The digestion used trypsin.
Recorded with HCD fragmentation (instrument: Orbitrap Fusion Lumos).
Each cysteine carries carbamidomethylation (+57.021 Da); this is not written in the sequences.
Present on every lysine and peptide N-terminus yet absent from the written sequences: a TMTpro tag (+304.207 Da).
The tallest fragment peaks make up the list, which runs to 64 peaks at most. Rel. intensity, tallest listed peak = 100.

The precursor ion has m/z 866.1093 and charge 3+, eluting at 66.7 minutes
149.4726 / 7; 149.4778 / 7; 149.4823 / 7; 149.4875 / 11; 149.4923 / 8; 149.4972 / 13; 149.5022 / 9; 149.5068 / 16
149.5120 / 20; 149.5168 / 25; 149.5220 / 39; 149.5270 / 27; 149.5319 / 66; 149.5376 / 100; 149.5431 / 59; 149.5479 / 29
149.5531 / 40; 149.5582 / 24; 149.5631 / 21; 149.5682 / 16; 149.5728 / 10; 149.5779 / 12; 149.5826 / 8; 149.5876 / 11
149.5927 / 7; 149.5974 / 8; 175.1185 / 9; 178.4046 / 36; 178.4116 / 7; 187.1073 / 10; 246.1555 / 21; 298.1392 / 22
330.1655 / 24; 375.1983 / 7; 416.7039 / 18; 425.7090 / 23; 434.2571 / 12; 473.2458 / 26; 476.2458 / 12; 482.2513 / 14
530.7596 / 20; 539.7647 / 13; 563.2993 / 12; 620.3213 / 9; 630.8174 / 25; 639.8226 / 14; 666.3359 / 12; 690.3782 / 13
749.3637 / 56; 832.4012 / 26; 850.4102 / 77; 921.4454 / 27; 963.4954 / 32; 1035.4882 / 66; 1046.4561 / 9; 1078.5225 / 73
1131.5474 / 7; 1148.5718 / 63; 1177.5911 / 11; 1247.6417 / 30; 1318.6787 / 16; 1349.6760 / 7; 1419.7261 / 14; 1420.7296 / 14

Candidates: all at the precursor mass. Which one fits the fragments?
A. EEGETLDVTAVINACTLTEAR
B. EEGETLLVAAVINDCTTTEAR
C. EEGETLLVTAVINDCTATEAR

Which one? A, EEGETLDVTAVINACTLTEAR. Per candidate, the matched b and y ions number 21 for A, 10 for B and 10 for C.

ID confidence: secure, 99%
Peak annotations: {"175.1185": "y1", "246.1555": "y2", "330.1655": "int TLD", "375.1983": "y3", "416.7039": "y7-H2O++", "425.7090": "y7++", "434.2571": "b1", "476.2458": "y4", "563.2993": "b2", "620.3213": "b3", "690.3782": "y6", "749.3637": "b4", "832.4012": "b5-H2O", "850.4102": "b5", "921.4454": "y8", "963.4954": "b6", "1035.4882": "y9", "1078.5225": "b7", "1131.5474": "y10-NH3", "1148.5718": "y10", "1177.5911": "b8", "1247.6417": "y11", "1318.6787": "y12", "1349.6760": "b10", "1419.7261": "y13", "1420.7296": "y13 M+1"}